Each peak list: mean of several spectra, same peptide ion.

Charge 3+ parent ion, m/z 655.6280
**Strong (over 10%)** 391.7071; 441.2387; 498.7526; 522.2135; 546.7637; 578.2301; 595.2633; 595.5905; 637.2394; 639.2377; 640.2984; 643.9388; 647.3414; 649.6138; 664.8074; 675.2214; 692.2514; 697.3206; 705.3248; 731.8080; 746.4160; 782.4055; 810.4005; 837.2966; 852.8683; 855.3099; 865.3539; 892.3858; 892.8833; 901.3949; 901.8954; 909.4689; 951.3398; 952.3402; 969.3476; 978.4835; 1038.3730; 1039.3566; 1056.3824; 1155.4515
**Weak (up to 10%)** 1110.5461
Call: YPIEHGIVSNW[Oxidation]DDM[Oxidation]EK
Confidence in the match: 99%
Molecular formula: C86H125N21O30S
Explained intensity: 71%
Fragment annotation: 498.75 (b(9)++) | 546.76 (b(10)-H2O++) | 578.23 (y(9)++) | 640.30 (b(5)+) | 647.34 (internal PIEHGI) | 649.61 (prec-H2O+++) | 697.32 (b(6)+) | 705.32 (b(12)-H2O++) | 731.81 (y(12)++) | 782.41 (a(7)+) | 810.40 (b(7)+) | 837.30 (y(6)-H2O+) | 852.87 (y(14)++) | 855.31 (y(6)+) | 892.39 (y(15)-H2O++) | 892.88 (y(15)-NH3++) | 901.39 (y(15)++) | 901.90 (y(15)++ 13C) | 909.47 (b(8)+) | 951.34 (y(7)-H2O+) | 952.34 (y(7)-H2O+ 13C) | 969.35 (y(7)+) | 978.48 (b(9)-H2O+) | 1038.37 (y(8)-H2O+) | 1039.36 (y(8)-NH3+) | 1056.38 (y(8)+) | 1110.55 (b(10)+) | 1155.45 (y(9)+)

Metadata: The sample was sourced from Zea mays. MS2 fragmentation method: CID.